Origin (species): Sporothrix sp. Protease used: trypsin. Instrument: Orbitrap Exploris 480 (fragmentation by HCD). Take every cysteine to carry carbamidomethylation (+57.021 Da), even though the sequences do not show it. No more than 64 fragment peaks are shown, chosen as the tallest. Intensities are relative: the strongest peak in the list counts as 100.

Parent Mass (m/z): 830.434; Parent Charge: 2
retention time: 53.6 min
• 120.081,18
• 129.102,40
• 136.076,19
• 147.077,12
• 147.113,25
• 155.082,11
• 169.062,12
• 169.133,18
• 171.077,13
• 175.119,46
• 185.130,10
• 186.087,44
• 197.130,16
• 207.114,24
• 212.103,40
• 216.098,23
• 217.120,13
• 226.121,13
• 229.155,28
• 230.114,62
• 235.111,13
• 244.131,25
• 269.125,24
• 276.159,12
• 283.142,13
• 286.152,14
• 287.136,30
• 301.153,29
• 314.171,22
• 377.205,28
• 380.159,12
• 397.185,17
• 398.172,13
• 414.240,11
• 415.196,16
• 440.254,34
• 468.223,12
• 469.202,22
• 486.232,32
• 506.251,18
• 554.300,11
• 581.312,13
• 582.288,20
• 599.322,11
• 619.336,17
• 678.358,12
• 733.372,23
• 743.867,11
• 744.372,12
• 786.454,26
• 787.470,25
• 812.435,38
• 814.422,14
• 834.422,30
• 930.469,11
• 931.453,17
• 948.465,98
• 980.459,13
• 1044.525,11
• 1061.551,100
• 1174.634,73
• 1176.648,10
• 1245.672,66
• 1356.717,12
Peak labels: y1 at 147.11; y2 at 276.16; y3 at 377.21; y4 at 506.25; y5 at 619.34; y6 at 733.37; y7 at 834.42; y8 at 948.47; y9 at 1061.55; y10 at 1174.63; y11 at 1245.67; b2 at 186.09; b3 at 287.14; b4 at 415.20; b5 at 486.23; b6 at 599.32; y1-H2O at 129.10; y8-H2O at 930.47; y8-NH3 at 931.45; y9-NH3 at 1044.53; y12-NH3 at 1356.72; y12-H2O++ at 678.36; b2-NH3 at 169.06; b3-H2O at 269.13; b4-H2O at 397.19; b4-NH3 at 398.17; b5-H2O at 468.22; b5-NH3 at 469.20; b6-H2O at 581.31; b6-NH3 at 582.29; internal AL at 185.13; internal TQ-H2O at 212.10; internal NT at 216.10; internal TQ at 230.11; internal TQA-H2O at 283.14; internal TQA at 301.15
Leading candidate: ANTQALINTNLETEK, 99%
Molecular formula: C69H118N20O27
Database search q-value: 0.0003
Neutral mass: 1658.853 Da